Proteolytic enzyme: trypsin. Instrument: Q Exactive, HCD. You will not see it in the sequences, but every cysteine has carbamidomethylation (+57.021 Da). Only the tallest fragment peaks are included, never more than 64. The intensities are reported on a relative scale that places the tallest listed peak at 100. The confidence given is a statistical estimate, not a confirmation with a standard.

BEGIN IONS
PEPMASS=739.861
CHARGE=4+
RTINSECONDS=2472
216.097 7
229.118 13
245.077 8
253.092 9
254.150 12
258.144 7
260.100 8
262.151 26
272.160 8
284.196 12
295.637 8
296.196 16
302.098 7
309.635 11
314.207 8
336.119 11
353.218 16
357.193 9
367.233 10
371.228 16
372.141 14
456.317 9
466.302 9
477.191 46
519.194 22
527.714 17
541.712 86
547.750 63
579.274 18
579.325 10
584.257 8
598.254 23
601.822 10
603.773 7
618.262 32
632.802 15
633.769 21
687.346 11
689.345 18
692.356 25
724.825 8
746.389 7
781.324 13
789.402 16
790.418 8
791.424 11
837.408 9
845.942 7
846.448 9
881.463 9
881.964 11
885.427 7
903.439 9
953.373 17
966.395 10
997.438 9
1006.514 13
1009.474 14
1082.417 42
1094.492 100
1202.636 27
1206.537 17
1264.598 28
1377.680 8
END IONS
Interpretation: HDHEVYGDEIALSLLGLPCEEFREK (almost certain)
Explained intensity: 71%
Backbone bonds with an ion: 15 of 24
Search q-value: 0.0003
Interpreted peaks:
mz,ion
579.33,y4
837.41,y6 +EE
997.44,y7 +C
1094.49,y8 +P
547.75,y8++
1264.60,y10 +GL
632.80,y10++
1377.68,y11 +L
689.35,y11++
789.40,y13++ +SL
845.94,y14++ +L
881.46,y15++ +A
253.09,b2 +HD
519.19,b4 +HE
260.10,b4++
618.26,b5 +V
309.64,b5++
781.32,b6 +Y
953.37,b8 +GD
477.19,b8++
1082.42,b9 +E
541.71,b9++
598.25,b10++ +I
633.77,b11++ +A
258.14,y2-H2O
372.14,b3-H2O
724.83,b13-H2O++
229.12,int EV
245.08,int DE
254.15,int ALS-H2O
272.16,int ALS
284.20,int LLG
296.20,int LSL-H2O
302.10,int GDE
314.21,int LSL
336.12,int YGD
371.23,int SLLG
846.45,y14++ iso1
881.96,y15++ iso1